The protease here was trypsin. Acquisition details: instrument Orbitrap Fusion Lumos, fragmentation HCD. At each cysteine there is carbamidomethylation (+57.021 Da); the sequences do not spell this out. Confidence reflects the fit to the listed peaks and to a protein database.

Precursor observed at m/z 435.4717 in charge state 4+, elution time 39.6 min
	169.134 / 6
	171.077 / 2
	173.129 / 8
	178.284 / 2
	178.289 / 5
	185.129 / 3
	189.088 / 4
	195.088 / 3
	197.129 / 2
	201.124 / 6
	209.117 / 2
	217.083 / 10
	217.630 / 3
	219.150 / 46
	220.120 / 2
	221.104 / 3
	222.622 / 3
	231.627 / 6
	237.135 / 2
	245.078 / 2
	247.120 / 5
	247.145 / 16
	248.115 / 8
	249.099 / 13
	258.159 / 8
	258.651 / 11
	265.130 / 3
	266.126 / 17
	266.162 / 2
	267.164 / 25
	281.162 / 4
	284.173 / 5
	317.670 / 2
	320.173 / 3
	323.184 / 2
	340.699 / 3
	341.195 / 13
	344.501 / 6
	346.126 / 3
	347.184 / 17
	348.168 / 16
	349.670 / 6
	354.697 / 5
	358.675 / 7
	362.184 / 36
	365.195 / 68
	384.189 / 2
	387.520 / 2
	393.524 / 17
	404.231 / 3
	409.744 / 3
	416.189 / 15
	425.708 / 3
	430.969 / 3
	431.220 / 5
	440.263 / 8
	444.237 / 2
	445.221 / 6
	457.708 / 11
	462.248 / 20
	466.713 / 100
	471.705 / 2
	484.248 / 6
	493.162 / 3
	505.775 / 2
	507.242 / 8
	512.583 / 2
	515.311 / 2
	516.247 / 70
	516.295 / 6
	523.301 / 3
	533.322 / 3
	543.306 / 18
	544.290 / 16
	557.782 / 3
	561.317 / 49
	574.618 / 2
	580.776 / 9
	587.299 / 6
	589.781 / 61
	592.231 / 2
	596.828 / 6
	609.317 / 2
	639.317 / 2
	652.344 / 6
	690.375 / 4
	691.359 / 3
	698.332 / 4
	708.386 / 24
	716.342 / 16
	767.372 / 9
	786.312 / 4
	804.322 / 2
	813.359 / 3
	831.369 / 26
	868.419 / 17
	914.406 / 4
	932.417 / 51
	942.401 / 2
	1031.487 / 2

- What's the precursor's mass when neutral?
  By the relation M = (m/z − 1.00728) × 4, M is 1737.858 Da.

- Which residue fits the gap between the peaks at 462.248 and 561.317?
  That is a gap of 99.069, so it matches valine (V) (residue mass 99.068).

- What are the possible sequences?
    QHVPVFVTDEM(ox)VGHK	0.99

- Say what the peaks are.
  y8²⁺: 466.713
y9²⁺: 516.247
b3: 365.195
y10²⁺: 589.781
y8: 932.417
b5: 561.317
int(VF-CO): 219.150
y7: 831.369
b6: 708.386
b4: 462.248
b5-H2O: 543.306
y8-CH4SO: 868.419
y10³⁺: 393.524
b3-H2O: 347.184
b2: 266.126
b5-NH3: 544.290
y6: 716.342
int(VF): 247.145
b3-NH3: 348.168
y7²⁺: 416.189
b2-NH3: 249.099
y3: 341.195
y8-H2O²⁺: 457.708
int(TD): 217.083
y10-H2O²⁺: 580.776
y7-CH4SO: 767.372
y4: 440.263
b2-H2O: 248.115
int(VT-CO): 173.129
y9-H2O²⁺: 507.242
y6²⁺: 358.675
b4²⁺: 231.627
y5: 587.299
y9³⁺: 344.501
y6-H2O²⁺: 349.670
y9-CH4SO²⁺: 484.248
b4-NH3: 445.221
int(VT): 201.124
y6-CH4SO: 652.344
int(VP-CO): 169.134
y2: 284.173
b6²⁺: 354.697
prec-NH3⁴⁺: 431.220
y8-H2O: 914.406
b5²⁺: 281.162
int(TD-CO): 189.088
y6-H2O: 698.332
b6-H2O: 690.375
int(TDEM(ox)): 493.162
y10-CH4SO²⁺: 557.782
prec-H2O⁴⁺: 430.969
b7²⁺: 404.231
b6-NH3: 691.359
a5: 533.322
y5-CH4SO: 523.301
int(GH): 195.088
int(TDE): 346.126
b4-H2O²⁺: 222.622
y7-H2O: 813.359
int(VP): 197.129
y9: 1031.487
int(HV): 237.135
y2-H2O: 266.162
y11²⁺: 639.317
b4-H2O: 444.237
y7-CH4SO²⁺: 384.189
y3-H2O: 323.184
int(DE): 245.078

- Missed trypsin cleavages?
  None were missed.

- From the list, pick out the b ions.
  b2, b3, b4, b5, b6 and b7.

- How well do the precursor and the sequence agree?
  A theoretical m/z of 435.4700 puts the error at +3.9 ppm.

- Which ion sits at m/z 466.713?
  m/z 466.713 corresponds to y8²⁺, i.e. the last 8 residues (TDEMVGHK), charge 2+.